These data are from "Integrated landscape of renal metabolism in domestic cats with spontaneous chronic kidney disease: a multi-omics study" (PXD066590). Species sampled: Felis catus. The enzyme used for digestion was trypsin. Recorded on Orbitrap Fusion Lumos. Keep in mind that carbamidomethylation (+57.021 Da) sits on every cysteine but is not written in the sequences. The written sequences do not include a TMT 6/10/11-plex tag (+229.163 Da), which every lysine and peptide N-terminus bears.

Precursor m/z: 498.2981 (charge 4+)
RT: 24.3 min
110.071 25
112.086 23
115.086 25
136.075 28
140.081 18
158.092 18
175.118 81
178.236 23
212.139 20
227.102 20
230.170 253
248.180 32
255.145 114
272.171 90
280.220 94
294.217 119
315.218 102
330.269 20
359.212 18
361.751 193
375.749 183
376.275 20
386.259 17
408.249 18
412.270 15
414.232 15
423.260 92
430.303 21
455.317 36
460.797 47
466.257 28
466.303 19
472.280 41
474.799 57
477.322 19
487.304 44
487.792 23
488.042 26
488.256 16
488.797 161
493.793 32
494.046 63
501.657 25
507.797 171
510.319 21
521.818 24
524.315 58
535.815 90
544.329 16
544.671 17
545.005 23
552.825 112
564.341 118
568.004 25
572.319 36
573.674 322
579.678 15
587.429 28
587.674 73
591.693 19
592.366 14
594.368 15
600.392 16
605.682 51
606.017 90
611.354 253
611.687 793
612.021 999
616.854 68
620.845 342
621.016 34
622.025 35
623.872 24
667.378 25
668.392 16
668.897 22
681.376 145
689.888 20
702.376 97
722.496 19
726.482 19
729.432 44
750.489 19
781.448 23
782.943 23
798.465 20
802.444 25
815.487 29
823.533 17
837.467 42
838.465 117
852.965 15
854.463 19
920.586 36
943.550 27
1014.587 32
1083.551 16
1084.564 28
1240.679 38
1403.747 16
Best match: KYPEAGAGEKPR
Probability: 0.99
Modified residues: only the fixed ones
Chemical formula: C81[13C]12H151N20[15N]3O24
Calculated mass: 1989.1616 Da
Backbone bonds with an ion: 11 of 11
Source protein: Aminopeptidase (ENPEP, A0ABI7YXB6)
Location: 909-920
Taxon: Felis catus
Neutral mass: 1989.163 Da
Order not fixed by the main ion series: none
Interpreted peaks: y(1) at 175.118 | y(2) at 272.171 | y(3)++ at 315.218 | y(5) at 815.487 | y(5)++ at 408.249 | y(7) at 943.550 | y(7)++ at 472.280 | y(8) at 1014.587 | y(8)++ at 507.797 | y(9)++ at 572.319 | y(10) at 1240.679 | y(10)++ at 620.845 | y(10)+++ at 414.232 | y(11) at 1403.747 | y(11)++ at 702.376 | b(1) at 587.429 | b(1)++ at 294.217 | b(2) at 750.489 | b(2)++ at 375.749 | b(4)++ at 488.797 | b(5)++ at 524.315 | b(6)++ at 552.825 | b(8)++ at 616.854 | b(9)++ at 681.376 | b(10)+++ at 573.674 | b(11)+++ at 606.017 | y(1)-NH3 at 158.092 | y(2)-NH3 at 255.145 | y(5)-NH3 at 798.465 | a(2) at 722.496 | p-H2O++++ at 493.793 | int. GEK at 544.329 | imm R-NH3 at 112.086 | imm Y at 136.075 | cleaved tag at 230.170 | p-H2O++++ 13C at 494.046